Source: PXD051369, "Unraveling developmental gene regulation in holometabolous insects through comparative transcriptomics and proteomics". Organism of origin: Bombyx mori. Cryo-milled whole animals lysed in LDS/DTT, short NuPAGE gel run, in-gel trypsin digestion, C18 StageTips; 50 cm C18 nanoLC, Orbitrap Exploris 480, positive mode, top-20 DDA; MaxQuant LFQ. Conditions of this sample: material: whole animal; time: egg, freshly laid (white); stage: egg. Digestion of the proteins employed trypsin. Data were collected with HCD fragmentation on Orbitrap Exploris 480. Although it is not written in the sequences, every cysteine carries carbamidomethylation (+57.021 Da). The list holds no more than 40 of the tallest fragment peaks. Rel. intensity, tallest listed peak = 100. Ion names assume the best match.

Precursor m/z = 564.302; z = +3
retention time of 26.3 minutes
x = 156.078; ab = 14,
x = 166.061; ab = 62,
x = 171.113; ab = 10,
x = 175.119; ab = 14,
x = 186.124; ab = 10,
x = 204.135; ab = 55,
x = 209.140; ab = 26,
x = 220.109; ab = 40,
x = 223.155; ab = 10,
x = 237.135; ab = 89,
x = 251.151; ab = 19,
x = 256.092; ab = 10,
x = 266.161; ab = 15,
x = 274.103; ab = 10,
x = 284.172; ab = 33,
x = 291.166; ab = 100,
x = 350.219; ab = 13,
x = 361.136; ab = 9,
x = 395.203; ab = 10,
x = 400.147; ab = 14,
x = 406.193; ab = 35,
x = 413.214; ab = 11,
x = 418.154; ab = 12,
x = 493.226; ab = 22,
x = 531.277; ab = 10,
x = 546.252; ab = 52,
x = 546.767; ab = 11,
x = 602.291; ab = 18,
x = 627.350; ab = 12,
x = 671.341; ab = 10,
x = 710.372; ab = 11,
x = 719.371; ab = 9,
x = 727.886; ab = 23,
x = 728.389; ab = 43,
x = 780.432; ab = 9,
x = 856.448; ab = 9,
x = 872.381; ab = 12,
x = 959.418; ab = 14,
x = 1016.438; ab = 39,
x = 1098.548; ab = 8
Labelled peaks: 284.172 y2 +HK, 413.214 y3 +E, 627.350 y5 +TI, 728.389 y6 +T, 856.448 y7 +Q, 1098.548 y9 +NQ, 671.341 y11 2+ +DK, 727.886 y12 2+ +L, 531.277 y13 3+ +H, 237.135 b2 +VH, 350.219 b3 +L, 266.161 y2-H2O, 395.203 y3-H2O, 719.371 y12-NH3 2+, 209.140 a2
Potential peptides: {"VHLDKNQQTTIEHK": 0.99}
Mods: none | Molecular formula: C72H119N23O24 | Calculated monoisotopic mass: 1689.8798 Da | Explained intensity: 34% | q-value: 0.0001 | Observed mass: 1689.884 Da